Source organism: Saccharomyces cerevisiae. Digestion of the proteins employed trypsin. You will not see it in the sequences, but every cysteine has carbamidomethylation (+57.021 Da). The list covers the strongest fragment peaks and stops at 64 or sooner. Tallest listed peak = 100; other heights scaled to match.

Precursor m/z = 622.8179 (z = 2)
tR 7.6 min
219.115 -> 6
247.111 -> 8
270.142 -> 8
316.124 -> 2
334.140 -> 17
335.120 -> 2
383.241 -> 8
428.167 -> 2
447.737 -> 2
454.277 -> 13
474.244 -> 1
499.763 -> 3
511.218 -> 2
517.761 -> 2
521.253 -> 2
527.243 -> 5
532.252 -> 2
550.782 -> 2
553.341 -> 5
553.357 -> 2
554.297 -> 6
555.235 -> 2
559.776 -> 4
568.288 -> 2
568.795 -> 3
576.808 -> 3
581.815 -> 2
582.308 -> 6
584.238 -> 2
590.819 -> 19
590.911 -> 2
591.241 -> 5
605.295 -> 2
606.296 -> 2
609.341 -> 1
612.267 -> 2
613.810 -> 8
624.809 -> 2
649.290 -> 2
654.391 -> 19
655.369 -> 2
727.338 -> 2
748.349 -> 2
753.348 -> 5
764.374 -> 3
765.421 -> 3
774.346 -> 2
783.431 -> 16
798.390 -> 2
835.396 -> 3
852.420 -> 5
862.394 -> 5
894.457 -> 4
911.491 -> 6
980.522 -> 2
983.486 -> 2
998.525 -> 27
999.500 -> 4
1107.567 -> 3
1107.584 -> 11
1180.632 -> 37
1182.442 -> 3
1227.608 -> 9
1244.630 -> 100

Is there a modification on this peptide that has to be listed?
Yes. Modification(s): oxidation on M1.

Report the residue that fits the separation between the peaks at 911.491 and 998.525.
Peak-to-peak difference 87.034; matches serine (S), residue mass 87.032.

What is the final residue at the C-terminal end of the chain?
K (lysine).

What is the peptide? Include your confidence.
M(ox)VSQETVAHVK
Reliability: 0.99

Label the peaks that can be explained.
m/z 383.24: y3
m/z 454.28: y4
m/z 553.34: y5
m/z 654.39: y6
m/z 783.43: y7
m/z 911.49: y8
m/z 998.53: y9
m/z 499.76: y9++
m/z 247.11: b2
m/z 334.14: b3
m/z 591.24: b5
m/z 862.39: b8
m/z 765.42: y7-H2O
m/z 894.46: y8-NH3
m/z 447.74: y8-NH3++
m/z 980.52: y9-H2O
m/z 270.14: b3-CH4SO
m/z 527.24: b5-CH4SO
m/z 774.35: b7-NH3
m/z 219.12: a2
m/z 590.82: precursor-CH4SO++
m/z 613.81: precursor-H2O++
m/z 1244.63: precursor

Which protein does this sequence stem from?
Glutaredoxin-2 (GRX2, P17695), residues 35 to 45.

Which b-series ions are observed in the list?
b2, b3, b5 and b8.